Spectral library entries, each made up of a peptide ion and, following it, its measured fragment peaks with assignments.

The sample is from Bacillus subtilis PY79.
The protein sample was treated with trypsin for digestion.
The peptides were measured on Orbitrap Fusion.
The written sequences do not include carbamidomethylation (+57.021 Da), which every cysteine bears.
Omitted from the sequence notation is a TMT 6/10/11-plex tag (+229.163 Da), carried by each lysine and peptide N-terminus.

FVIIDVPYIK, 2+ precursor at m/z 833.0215
110.0716	5	?
120.0809	4	Imm-F
136.0761	2	Imm-Y
138.0918	1	?
175.1197	1	?
176.1602	6	?
185.1656	2	internal-VI-CO
188.1602	5	?
197.1292	1	internal-VP
213.1606	2	internal-VI
229.1189	1	internal-ID
230.1709	47	cleaved tag
233.1293	3	internal-PY-CO
242.1512	3	?
248.1817	10	?
256.1665	2	?
259.2708	100	?
261.1244	4	internal-PY
283.1413	2	?
313.1883	1	?
313.2447	2	?
315.2611	2	?
317.2596	1	?
342.2035	3	internal-IID
349.2450	13	a1+
376.2771	24	y1+
377.2400	34	b1+
384.2256	1	?
429.2474	4	?
441.2719	2	internal-VIID
448.3136	10	a2+
455.2624	2	?
476.3087	39	b2+
489.3616	13	y2+
561.3988	5	a3+
589.3933	28	b3+
591.3481	4	?
635.3569	1	?
652.4249	4	y3+
658.4105	2	?
663.4577	1	?
702.4778	10	b4+
727.4554	1	?
749.4782	56	y4+
817.5045	66	b5+
848.5467	15	y5+
888.5800	3	a6+
902.4583	1	?
916.5732	14	b6+
929.5837	2	?
963.5723	7	y6+
973.6268	3	?
986.5999	2	?
1076.6573	7	y7+
1086.6813	3	?
1120.6813	2	?
1165.7159	1	?
1176.6859	2	b8+
1189.7402	5	y8+
1221.7339	1	?
1280.7172	3	?
1288.8077	2	y9+
1433.8107	3	?
1506.9083	3	?
How sure: very high

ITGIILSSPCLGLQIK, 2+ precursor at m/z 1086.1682
133.0430	1	Imm-C(cam)
138.7673	1	?
142.1763	1	?
158.1369	1	?
176.1601	4	?
178.2383	2	?
188.1601	4	?
203.3303	1	?
209.2840	1	?
220.1873	2	?
226.8309	1	?
230.1707	37	cleaved tag
248.1814	31	?
258.0914	3	internal-PC
259.2680	100	?
272.1607	2	internal-TGI
315.2605	9	a1+
343.2553	15	b1+
371.1765	2	internal-PCL
376.2768	16	y1+
428.1976	2	internal-PCLG
444.3036	6	b2+
457.2975	3	?
489.3609	10	y2+
501.3255	30	b3+
541.2810	4	internal-PCLGL
586.4150	18	a4+
600.3942	5	y3-NH3+
614.4103	32	b4+
617.4208	9	y3+
669.3414	3	internal-PCLGLQ
676.2199	2	?
697.1097	2	?
699.4973	3	a5+
727.4949	24	b5+
730.5067	5	y4+
787.5251	9	y5+
812.5792	3	a6+
840.5781	13	b6+
900.6153	5	y6+
909.6006	4	b7-H2O+
927.6111	6	b7+
996.6340	6	b8-H2O+
1014.6395	3	b8+
1060.6355	3	y7+
1157.6951	13	y8+
1244.7311	6	y9+
1331.7614	5	y10+
1444.8688	3	?
1630.7710	3	?
How sure: very high